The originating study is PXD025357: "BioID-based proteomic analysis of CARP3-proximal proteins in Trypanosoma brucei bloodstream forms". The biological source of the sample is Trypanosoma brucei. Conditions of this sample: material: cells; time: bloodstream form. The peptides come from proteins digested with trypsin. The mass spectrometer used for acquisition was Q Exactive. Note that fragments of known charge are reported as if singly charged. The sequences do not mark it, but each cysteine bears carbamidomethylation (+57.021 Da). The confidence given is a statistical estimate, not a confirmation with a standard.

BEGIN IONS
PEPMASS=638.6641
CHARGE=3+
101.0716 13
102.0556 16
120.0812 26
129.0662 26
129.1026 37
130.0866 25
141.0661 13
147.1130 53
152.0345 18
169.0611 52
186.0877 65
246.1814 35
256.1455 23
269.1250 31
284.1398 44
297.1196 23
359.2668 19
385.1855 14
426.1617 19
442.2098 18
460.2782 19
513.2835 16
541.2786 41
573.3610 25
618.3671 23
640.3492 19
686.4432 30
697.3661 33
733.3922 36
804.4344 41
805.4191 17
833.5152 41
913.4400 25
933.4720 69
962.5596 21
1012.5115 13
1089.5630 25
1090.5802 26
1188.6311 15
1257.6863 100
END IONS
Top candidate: GQPWTGVVGVEADCVLVK [high]
Modified residues: only the fixed ones
Molecular formula: C85H136N22O26S
Monoisotopic mass: 1912.9717 Da
Mass error: -0.6 ppm
Share of listed intensity explained: 51%
Source protein: Voltage-dependent anion-selective channel (25N14.5, Q586M2)
Protein positions: 208-225
Species: Trypanosoma brucei
Stretches of unproven order: G1-Q2, P3-V7, G9-V10, C14-V15
Annotated peaks: 933.4720 is y8; 186.0877 is b2; 147.1130 is y1; 169.0611 is b2-NH3; 541.2786 is int PWTGV; 804.4344 is y7; 129.1026 is y1-H2O; 733.3922 is y6; 246.1814 is y2; 1089.5630 is y10; 130.0866 is y1-NH3; 618.3671 is y5; 359.2668 is y3; 640.3492 is int PWTGVV; 442.2098 is int PWTG; 102.0556 is imm(E); 1188.6311 is y11; 385.1855 is int PWT; 101.0716 is imm(Q)